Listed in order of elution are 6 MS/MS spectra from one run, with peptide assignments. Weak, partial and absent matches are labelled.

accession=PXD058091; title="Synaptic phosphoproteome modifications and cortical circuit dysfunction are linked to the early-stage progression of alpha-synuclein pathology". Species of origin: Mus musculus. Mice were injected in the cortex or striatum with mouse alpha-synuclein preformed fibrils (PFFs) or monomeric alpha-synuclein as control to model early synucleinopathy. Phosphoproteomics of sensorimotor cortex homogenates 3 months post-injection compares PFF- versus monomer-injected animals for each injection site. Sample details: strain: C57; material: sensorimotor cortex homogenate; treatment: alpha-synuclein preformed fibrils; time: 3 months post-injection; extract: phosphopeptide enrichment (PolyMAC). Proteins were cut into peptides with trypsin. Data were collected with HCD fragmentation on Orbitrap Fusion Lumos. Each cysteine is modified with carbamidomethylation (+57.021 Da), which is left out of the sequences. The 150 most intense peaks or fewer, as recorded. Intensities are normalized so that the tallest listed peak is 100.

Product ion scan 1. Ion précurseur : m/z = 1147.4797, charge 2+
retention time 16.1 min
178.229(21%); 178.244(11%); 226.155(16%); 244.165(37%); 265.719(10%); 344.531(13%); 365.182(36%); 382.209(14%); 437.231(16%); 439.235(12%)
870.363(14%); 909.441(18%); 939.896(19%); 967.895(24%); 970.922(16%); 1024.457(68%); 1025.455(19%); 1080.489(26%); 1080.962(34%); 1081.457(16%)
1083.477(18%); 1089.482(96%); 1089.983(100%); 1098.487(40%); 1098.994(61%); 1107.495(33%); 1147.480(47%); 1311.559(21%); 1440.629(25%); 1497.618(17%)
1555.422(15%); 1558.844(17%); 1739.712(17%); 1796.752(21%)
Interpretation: WLHSGRGDDASEEGQNGSS[Phospho]PK, probable, 85%
Modifications: phosphorylation on S19 | Monoisotopic mass: 2292.9397 Da | Bonds covered: 9 of 20
Fragment ions:
226.16	y2-H2O
244.17	y2
437.23	b3
870.36	b16²⁺
909.44	b8
1024.46	b9
1025.46	b9 M+1
1098.49	precursor-H3PO4²⁺
1098.99	precursor-H3PO4²⁺ M+1
1147.48	precursor²⁺
1311.56	b12
1440.63	b13
1497.62	b14
1739.71	b16
1796.75	b17

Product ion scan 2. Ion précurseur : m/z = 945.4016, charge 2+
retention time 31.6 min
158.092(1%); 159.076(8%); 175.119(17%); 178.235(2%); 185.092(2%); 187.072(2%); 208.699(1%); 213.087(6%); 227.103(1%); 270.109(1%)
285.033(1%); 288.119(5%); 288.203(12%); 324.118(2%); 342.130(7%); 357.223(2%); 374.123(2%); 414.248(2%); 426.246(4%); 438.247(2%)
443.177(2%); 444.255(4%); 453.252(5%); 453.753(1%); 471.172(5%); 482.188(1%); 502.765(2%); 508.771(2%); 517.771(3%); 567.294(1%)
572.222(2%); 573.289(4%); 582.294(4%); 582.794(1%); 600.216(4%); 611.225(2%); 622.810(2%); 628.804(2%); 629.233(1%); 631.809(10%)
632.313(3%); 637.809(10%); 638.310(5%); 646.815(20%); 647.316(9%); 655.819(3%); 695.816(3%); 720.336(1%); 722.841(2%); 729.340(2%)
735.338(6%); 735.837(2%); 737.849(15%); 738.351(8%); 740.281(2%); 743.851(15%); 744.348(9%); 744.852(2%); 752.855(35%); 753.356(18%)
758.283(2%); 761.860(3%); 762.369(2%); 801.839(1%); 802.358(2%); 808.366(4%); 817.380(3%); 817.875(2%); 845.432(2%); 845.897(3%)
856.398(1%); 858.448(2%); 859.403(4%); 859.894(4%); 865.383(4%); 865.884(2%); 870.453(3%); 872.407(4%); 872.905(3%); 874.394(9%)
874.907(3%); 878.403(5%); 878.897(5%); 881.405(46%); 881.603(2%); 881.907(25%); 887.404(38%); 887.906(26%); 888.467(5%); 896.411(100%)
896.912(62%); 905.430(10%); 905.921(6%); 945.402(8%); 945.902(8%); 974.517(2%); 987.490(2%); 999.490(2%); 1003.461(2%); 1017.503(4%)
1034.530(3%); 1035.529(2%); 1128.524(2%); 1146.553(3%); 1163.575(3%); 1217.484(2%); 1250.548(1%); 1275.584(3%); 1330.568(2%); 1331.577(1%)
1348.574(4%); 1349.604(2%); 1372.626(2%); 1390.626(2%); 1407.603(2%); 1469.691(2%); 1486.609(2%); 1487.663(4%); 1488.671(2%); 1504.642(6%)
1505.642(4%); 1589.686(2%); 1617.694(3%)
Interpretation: TGEPDEEEGTFRSS[Phospho]IR, likely, 80%; else TGEPDEEEGTFRS[Phospho]SIR, unlikely, 20%
Fragment ions for the leading candidate:
158.09	y1-NH3
159.08	b2
175.12	y1
185.09	internal-PD-CO
187.07	internal-GE
213.09	internal-PD
227.10	internal-EP
270.11	b3-H2O
288.12	b3
288.20	y2
324.12	internal-EPD-H2O
342.13	internal-EPD
357.22	y3-H3PO4
444.26	y4-H3PO4
453.25	y8-H3PO4²⁺
453.75	y8-H3PO4²⁺ M+1
471.17	internal-EPDE
482.19	b5-H2O
517.77	y9-H3PO4²⁺
582.29	y10-H3PO4²⁺
582.79	y10-H3PO4²⁺ M+1
600.22	internal-PDEEE
611.23	b6-H2O
629.23	b6
646.82	y11-H3PO4²⁺
647.32	y11-H3PO4²⁺ M+1
695.82	y11²⁺
740.28	b7-H2O
752.86	y13-H3PO4²⁺
753.36	y13-H3PO4²⁺ M+1
758.28	b7
801.84	y13²⁺
817.38	y14-H3PO4²⁺
817.88	y14-H3PO4²⁺ M+1
845.90	y15-H3PO4²⁺
896.41	precursor-H3PO4²⁺
896.91	precursor-H3PO4²⁺ M+1
945.40	precursor²⁺
945.90	precursor²⁺ M+1
1003.46	y8
1034.53	y9-H3PO4
1035.53	y9-H3PO4 M+1
1163.58	y10-H3PO4
1330.57	b12-H2O
1331.58	b12-H2O M+1
1348.57	b12
1390.63	y11
1504.64	b14-H3PO4
1505.64	b14-H3PO4 M+1
1617.69	b15-H3PO4

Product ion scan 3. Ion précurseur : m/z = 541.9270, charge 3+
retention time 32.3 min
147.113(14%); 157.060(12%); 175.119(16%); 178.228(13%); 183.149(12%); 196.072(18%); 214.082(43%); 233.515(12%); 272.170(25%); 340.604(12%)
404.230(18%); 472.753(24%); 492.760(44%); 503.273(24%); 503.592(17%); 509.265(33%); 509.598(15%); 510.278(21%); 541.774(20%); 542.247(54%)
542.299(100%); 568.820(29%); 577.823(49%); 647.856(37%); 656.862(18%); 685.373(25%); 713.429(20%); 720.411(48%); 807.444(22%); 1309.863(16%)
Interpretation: SS[Phospho]GGTPLHSPLHTPR, possible, 60%; else S[Phospho]SGGTPLHSPLHTPR, possible, 40%
Fragment ions for the leading candidate:
157.06	b2-H3PO4
175.12	y1
214.08	b3-H3PO4
272.17	y2
404.23	y7²⁺
472.75	y8²⁺
509.27	precursor-H3PO4³⁺
509.60	precursor-H3PO4³⁺ M+1
510.28	y4
568.82	y10-H2O²⁺
577.82	y10²⁺
647.86	y12-H2O²⁺
656.86	y12²⁺
685.37	y13²⁺
720.41	y6
807.44	y7

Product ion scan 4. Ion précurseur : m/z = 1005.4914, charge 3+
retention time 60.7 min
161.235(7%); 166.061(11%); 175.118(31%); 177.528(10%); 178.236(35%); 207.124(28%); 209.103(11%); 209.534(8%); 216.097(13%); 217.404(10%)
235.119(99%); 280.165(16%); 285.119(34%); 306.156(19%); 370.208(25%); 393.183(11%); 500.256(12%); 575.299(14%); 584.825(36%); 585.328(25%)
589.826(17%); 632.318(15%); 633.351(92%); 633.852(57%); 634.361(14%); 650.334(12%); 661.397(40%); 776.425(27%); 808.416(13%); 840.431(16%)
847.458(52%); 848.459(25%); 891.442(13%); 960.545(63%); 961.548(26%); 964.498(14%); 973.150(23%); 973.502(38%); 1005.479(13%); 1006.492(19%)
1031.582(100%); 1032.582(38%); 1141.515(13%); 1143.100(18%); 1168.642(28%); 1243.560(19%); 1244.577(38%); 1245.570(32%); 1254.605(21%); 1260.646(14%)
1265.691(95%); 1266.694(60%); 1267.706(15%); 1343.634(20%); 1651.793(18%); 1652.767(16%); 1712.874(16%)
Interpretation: SQS[Phospho]LPHSATVTLSGTSDPHALADSALSKR, likely, 65%; else S[Phospho]QSLPHSATVTLSGTSDPHALADSALSKR, unlikely, 5%; else SQSLPHS[Phospho]ATVTLSGTSDPHALADSALSKR, unlikely, 5%
Fragment ions for the leading candidate:
175.12	y1
207.12	internal-PH-CO
209.10	internal-HA
216.10	b2
235.12	internal-PH
285.12	b3-H3PO4
306.16	internal-PHA
584.83	y11²⁺
585.33	y11²⁺ M+1
632.32	b6-H3PO4
633.35	y12²⁺
633.85	y12²⁺ M+1
661.40	y6
776.43	y7
847.46	y8
848.46	y8 M+1
960.55	y9
961.55	y9 M+1
1031.58	y10
1032.58	y10 M+1
1168.64	y11
1265.69	y12
1266.69	y12 M+1
1267.71	y12 M+2
1651.79	b17-H3PO4

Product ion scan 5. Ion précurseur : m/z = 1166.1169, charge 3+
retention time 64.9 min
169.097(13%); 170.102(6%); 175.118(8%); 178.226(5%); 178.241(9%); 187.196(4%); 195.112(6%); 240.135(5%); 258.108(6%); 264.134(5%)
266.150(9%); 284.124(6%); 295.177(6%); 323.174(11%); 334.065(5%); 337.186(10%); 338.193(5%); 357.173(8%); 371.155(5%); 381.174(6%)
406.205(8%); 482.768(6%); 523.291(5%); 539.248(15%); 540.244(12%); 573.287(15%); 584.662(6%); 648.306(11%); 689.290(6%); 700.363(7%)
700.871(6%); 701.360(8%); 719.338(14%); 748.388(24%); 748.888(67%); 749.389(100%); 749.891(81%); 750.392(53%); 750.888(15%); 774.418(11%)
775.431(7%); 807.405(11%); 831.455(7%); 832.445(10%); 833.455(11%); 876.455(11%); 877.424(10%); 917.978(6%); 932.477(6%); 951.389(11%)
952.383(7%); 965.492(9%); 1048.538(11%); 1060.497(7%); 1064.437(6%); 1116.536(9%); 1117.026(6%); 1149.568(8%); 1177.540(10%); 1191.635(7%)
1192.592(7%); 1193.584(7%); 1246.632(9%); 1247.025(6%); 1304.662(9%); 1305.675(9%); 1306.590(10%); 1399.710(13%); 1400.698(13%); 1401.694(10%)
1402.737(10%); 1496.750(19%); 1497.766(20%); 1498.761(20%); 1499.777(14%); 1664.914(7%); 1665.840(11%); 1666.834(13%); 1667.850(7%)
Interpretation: RGSDASDFDLLETQSACSDTS[Phospho]ES[Phospho]SAAGGQGSSR, unlikely, 10%; else RGSDASDFDLLETQSACS[Phospho]DTS[Phospho]ESSAAGGQGSSR, unlikely, 5%; else RGSDASDFDLLETQS[Phospho]ACS[Phospho]DTSESSAAGGQGSSR, unlikely, 5%; else RGSDASDFDLLETQSACS[Phospho]DTSES[Phospho]SAAGGQGSSR, unlikely, 5%
Fragment ions for the leading candidate:
175.12	y1
406.21	y4
648.31	y7
689.29	b7
719.34	y8
877.42	y10
951.39	b9
1177.54	b11
1306.59	b12

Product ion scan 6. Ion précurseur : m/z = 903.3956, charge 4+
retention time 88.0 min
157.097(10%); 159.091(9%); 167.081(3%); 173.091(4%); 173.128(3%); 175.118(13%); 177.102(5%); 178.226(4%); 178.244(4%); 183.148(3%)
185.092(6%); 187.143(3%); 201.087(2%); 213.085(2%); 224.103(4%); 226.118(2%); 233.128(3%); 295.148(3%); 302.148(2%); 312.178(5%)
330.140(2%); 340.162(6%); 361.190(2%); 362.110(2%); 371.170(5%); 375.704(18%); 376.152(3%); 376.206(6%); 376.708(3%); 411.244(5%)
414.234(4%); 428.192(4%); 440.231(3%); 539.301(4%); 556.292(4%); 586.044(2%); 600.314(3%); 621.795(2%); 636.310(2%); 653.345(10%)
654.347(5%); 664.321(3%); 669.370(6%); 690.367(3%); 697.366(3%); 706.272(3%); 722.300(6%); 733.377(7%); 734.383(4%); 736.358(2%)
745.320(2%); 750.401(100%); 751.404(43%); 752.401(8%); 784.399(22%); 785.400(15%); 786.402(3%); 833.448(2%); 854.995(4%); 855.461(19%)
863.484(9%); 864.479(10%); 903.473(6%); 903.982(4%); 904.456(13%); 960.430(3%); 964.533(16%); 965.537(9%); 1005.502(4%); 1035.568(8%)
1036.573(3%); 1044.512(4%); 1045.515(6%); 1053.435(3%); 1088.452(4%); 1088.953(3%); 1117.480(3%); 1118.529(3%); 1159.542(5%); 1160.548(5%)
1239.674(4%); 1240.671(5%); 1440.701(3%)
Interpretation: SPWGKLDPYDS[Phospho]S[Phospho]EDDKEYVGFATLPNQVHR, possible, 45%; else SPWGKLDPYDSS[Phospho]EDDKEY[Phospho]VGFATLPNQVHR, unlikely, 25%; else SPWGKLDPYDS[Phospho]SEDDKEY[Phospho]VGFATLPNQVHR, unlikely, 25%
Fragment ions for the leading candidate:
157.10	a2
159.09	W immonium
167.08	b2-H2O
173.09	internal-AT
175.12	y1
185.09	b2
213.09	internal-DP
295.15	y2-NH3
312.18	y2
340.16	internal-PNQ
371.17	b3
375.70	y6²⁺
376.15	internal-DPY
376.21	y6²⁺ M+1
376.71	y6²⁺ M+2
411.24	y3
414.23	internal-GKLD
428.19	b4
539.30	y4
556.29	b5
653.35	y5
654.35	y5 M+1
669.37	b6
697.37	internal-PWGKLD
733.38	y6-NH3
734.38	y6-NH3 M+1
750.40	y6
751.40	y6 M+1
752.40	y6 M+2
784.40	b7
785.40	b7 M+1
786.40	b7 M+2
863.48	y7
964.53	y8
965.54	y8 M+1
1035.57	y9
1036.57	y9 M+1
1044.51	b9
1159.54	b10
1160.55	b10 M+1
1239.67	y11
1240.67	y11 M+1